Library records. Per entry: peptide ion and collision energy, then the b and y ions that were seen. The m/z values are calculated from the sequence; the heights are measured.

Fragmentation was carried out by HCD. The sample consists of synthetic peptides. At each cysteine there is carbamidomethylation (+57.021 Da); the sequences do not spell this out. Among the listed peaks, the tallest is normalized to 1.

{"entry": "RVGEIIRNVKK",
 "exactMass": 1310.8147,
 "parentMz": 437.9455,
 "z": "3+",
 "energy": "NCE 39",
 "peak_list": [[147.11, 0.50, "y1"], [256.18, 0.05, "b2"], [275.21, 0.09, "y2"], [313.20, 0.12, "b3"], [334.71, 0.01, "b6 2+"], [374.28, 0.01, "y3"], [412.76, 0.88, "b7 2+"], [435.80, 0.01, "y7 2+"], [442.24, 0.77, "b4"], [469.78, 1.00, "b8 2+"], [500.32, 0.01, "y8 2+"], [519.31, 0.39, "b9 2+"], [528.83, 0.20, "y9 2+"], [555.32, 0.39, "b5"], [583.36, 0.59, "b10 2+"], [644.42, 0.03, "y5"], [668.41, 0.18, "b6"], [757.50, 0.03, "y6"], [824.51, 0.01, "b7"], [870.59, 0.01, "y7"], [938.55, 0.01, "b8"], [1037.62, 0.01, "b9"], [1056.65, 0.02, "y9"]]}

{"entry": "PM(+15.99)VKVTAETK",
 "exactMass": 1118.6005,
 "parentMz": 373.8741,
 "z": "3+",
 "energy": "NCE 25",
 "peak_list": [[147.11, 0.43, "y1"], [245.10, 0.43, "b2"], [248.16, 0.85, "y2"], [275.15, 0.20, "y5 2+"], [286.17, 0.24, "b5 2+"], [336.69, 0.19, "b6 2+"], [344.16, 0.41, "b3"], [377.20, 0.16, "y3"], [438.26, 0.24, "y8 2+"], [448.24, 0.63, "y4"], [472.26, 0.38, "b4"], [511.78, 0.59, "y9 2+"], [549.29, 1.00, "y5"], [648.36, 0.32, "y6"]]}

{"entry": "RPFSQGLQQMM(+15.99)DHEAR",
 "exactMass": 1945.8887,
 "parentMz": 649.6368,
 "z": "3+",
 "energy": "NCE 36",
 "peak_list": [[175.12, 0.18, "y1"], [246.16, 0.28, "y2"], [254.16, 0.07, "b2"], [256.63, 0.12, "y4 2+"], [314.15, 0.05, "y5 2+"], [337.17, 0.15, "b6 2+"], [375.20, 0.11, "y3"], [387.66, 0.02, "y6 2+"], [393.72, 0.09, "b7 2+"], [401.23, 0.09, "b3"], [453.18, 0.03, "y7 2+"], [457.75, 0.07, "b8 2+"], [488.26, 0.08, "b4"], [512.26, 0.60, "y4"], [521.78, 0.07, "b9 2+"], [616.32, 0.15, "b5"], [627.28, 0.30, "y5"], [673.34, 1.00, "b6"], [774.32, 0.14, "y6"], [786.43, 0.70, "b7"], [905.36, 0.11, "y7"], [914.48, 0.35, "b8"], [1033.42, 0.08, "y8"], [1042.54, 0.12, "b9"], [1173.58, 0.02, "b10"]]}

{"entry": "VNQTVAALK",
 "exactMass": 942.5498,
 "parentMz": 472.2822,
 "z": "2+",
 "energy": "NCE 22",
 "peak_list": [[147.11, 0.11, "y1"], [214.12, 0.63, "b2"], [260.20, 0.08, "y2"], [331.23, 0.11, "y3"], [342.18, 0.17, "b3"], [365.73, 0.15, "y7 2+"], [402.27, 0.24, "y4"], [422.75, 0.51, "y8 2+"], [443.22, 0.06, "b4"], [501.34, 0.28, "y5"], [542.29, 0.02, "b5"], [602.39, 0.64, "y6"], [613.33, 0.01, "b6"], [684.37, 0.02, "b7"], [730.45, 1.00, "y7"], [797.45, 0.02, "b8"], [844.49, 0.37, "y8"]]}

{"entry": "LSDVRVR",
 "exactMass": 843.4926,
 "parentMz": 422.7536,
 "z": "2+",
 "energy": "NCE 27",
 "peak_list": [[175.12, 0.14, "y1"], [201.12, 0.10, "b2"], [265.18, 1.00, "y4 2+"], [274.19, 0.03, "y2"], [316.15, 0.03, "b3"], [322.70, 0.07, "y5 2+"], [366.21, 0.12, "y6 2+"], [529.36, 0.02, "y4"], [571.32, 0.05, "b5"], [644.38, 0.03, "y5"], [670.39, 0.06, "b6"], [731.42, 0.14, "y6"]]}

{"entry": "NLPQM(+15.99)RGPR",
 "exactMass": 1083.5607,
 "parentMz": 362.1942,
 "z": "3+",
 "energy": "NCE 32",
 "peak_list": [[175.12, 0.09, "y1"], [228.13, 0.08, "b2"], [243.15, 0.04, "y4 2+"], [272.17, 0.04, "y2"], [316.67, 0.05, "y5 2+"], [325.19, 0.01, "b3"], [329.19, 0.13, "y3"], [380.70, 0.21, "y6 2+"], [429.22, 1.00, "y7 2+"], [485.29, 0.01, "y4"], [485.77, 0.02, "y8 2+"], [760.39, 0.01, "y6"]]}

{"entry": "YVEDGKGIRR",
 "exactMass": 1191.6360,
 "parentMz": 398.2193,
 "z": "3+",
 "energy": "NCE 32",
 "peak_list": [[175.12, 0.48, "y1"], [263.14, 0.08, "b2"], [343.72, 0.96, "y6 2+"], [401.24, 0.21, "y7 2+"], [465.76, 1.00, "y8 2+"], [515.29, 0.56, "y9 2+"]]}

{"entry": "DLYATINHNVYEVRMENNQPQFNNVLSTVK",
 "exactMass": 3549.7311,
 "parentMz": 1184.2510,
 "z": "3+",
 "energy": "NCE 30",
 "peak_list": [[147.11, 0.60, "y1"], [229.12, 0.80, "b2"], [246.18, 0.33, "y2"], [347.23, 0.38, "y3"], [392.18, 0.74, "b3"], [434.26, 1.00, "y4"], [463.22, 0.62, "b4"], [547.34, 0.51, "y5"], [564.27, 0.48, "b5"], [760.46, 0.23, "y7"], [844.92, 0.26, "b14 2+"], [874.50, 0.25, "y8"], [928.45, 0.27, "b8"], [1042.50, 0.27, "b9"], [1141.56, 0.40, "b10"], [1246.68, 0.75, "y11"], [1304.63, 0.19, "b11"], [1312.15, 0.32, "y22 2+"], [1433.67, 0.25, "b12"]]}

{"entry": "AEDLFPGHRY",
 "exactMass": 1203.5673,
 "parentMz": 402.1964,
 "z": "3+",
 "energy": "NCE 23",
 "peak_list": [[182.08, 0.02, "y1"], [201.09, 0.32, "b2"], [238.12, 0.01, "y3 2+"], [266.63, 0.01, "y4 2+"], [315.16, 0.49, "y5 2+"], [316.11, 0.10, "b3"], [338.18, 0.02, "y2"], [388.70, 0.39, "y6 2+"], [429.20, 0.03, "b4"], [445.24, 0.08, "y7 2+"], [475.24, 0.03, "y3"], [502.75, 0.81, "y8 2+"], [532.26, 0.11, "y4"], [567.27, 0.29, "y9 2+"], [576.27, 0.01, "b5"], [629.32, 1.00, "y5"], [776.38, 0.10, "y6"], [889.47, 0.01, "y7"]]}

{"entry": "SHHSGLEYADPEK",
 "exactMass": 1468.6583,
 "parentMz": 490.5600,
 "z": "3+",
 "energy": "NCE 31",
 "peak_list": [[147.11, 0.16, "y1"], [187.11, 0.08, "y3 2+"], [225.10, 0.15, "b2"], [253.61, 0.11, "b5 2+"], [276.16, 0.05, "y2"], [310.15, 0.20, "b6 2+"], [361.67, 0.09, "y6 2+"], [362.16, 0.09, "b3"], [373.21, 1.00, "y3"], [374.67, 0.34, "b7 2+"], [426.19, 0.02, "y7 2+"], [449.19, 0.06, "b4"], [456.20, 0.14, "b8 2+"], [488.24, 0.21, "y4"], [491.72, 0.05, "b9 2+"], [506.21, 0.28, "b5"], [549.24, 0.06, "b10 2+"], [559.27, 0.41, "y5"], [619.29, 0.25, "b6"], [722.34, 0.46, "y6"], [748.34, 0.28, "b7"], [851.38, 0.15, "y7"], [911.40, 0.03, "b8"]]}

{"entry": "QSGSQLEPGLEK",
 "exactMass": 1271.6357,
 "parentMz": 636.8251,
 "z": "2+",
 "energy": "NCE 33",
 "peak_list": [[147.11, 0.07, "y1"], [216.10, 0.10, "b2"], [273.12, 0.04, "b3"], [276.16, 0.11, "y2"], [360.15, 0.06, "b4"], [389.24, 0.04, "y3"], [446.26, 0.06, "y4"], [457.25, 0.01, "y8 2+"], [488.21, 0.01, "b5"], [543.31, 1.00, "y5"], [601.29, 0.01, "b6"], [672.36, 0.16, "y6"], [730.34, 0.01, "b7"], [785.44, 0.18, "y7"], [884.41, 0.01, "b9"], [913.50, 0.03, "y8"], [1000.53, 0.03, "y9"], [1057.55, 0.10, "y10"], [1126.54, 0.01, "b11"], [1144.58, 0.04, "y11"]]}

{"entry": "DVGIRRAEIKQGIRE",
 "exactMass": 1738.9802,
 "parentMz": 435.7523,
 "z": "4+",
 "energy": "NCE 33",
 "peak_list": [[148.06, 0.05, "y1"], [209.13, 0.01, "y3 2+"], [215.10, 0.05, "b2"], [237.64, 0.01, "y4 2+"], [272.12, 0.02, "b3"], [301.67, 0.03, "y5 2+"], [304.16, 0.14, "y2"], [349.21, 0.05, "b6 2+"], [365.71, 0.03, "y6 2+"], [380.23, 0.02, "b10 3+"], [417.25, 0.27, "y3"], [422.26, 0.03, "y7 2+"], [422.91, 0.19, "b11 3+"], [441.92, 0.02, "b12 3+"], [449.25, 0.92, "b8 2+"], [452.60, 0.01, "y11 3+"], [474.27, 1.00, "y4"], [490.30, 0.01, "y12 3+"], [505.79, 0.23, "b9 2+"], [509.30, 0.18, "y13 3+"], [522.30, 0.01, "y9 2+"], [531.65, 0.01, "b14 3+"], [542.33, 0.03, "y14 3+"], [569.84, 0.64, "b10 2+"], [602.33, 0.31, "y5"], [633.87, 0.01, "b11 2+"], [662.38, 0.01, "b12 2+"], [730.42, 0.02, "y6"]]}